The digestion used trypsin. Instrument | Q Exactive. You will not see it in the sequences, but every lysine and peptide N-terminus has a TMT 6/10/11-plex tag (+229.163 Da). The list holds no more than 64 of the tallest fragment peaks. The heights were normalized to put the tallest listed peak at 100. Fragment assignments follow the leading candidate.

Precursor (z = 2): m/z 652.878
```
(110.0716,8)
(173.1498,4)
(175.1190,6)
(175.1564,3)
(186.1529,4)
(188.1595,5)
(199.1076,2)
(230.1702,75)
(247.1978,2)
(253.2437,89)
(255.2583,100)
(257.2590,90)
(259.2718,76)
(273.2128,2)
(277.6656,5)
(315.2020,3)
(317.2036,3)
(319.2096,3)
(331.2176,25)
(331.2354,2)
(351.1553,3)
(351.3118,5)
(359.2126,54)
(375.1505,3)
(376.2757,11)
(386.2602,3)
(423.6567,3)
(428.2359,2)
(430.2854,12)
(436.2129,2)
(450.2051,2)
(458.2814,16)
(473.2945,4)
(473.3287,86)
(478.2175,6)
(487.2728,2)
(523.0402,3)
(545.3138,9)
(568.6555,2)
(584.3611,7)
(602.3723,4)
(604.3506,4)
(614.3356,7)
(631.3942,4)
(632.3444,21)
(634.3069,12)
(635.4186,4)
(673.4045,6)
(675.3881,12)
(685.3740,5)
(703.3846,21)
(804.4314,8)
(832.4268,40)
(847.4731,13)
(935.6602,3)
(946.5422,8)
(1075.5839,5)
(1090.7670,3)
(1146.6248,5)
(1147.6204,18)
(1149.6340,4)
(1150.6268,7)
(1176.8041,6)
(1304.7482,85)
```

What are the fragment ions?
{"y1 +K": 376.2757, "y2 +P": 473.3287, "y3 +E": 602.3723, "y4 +A": 673.4045, "y6 +SS": 847.4731, "y7 +V": 946.5422, "b1 +E": 359.2126, "b2 +V": 458.2814, "b3 +S": 545.3138, "b4 +S": 632.3444, "b5 +A": 703.3846, "b6 +E": 832.4268, "y3-H2O": 584.3611, "b4-H2O": 614.3356, "b5-H2O": 685.3740, "a1": 331.2176, "a2": 430.2854, "a4": 604.3506, "a5": 675.3881, "a6": 804.4314, "p": 1304.7482, "int SSAE": 375.1505, "tag ion": 230.1702}

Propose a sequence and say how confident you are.
EVSSAEPK 0.99

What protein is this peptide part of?
MBD domain-containing protein (KIW84_077030, A0A9D5A341, Pisum sativum), residues 447 to 454.

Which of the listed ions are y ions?
y1, y2, y3, y4, y6 and y7.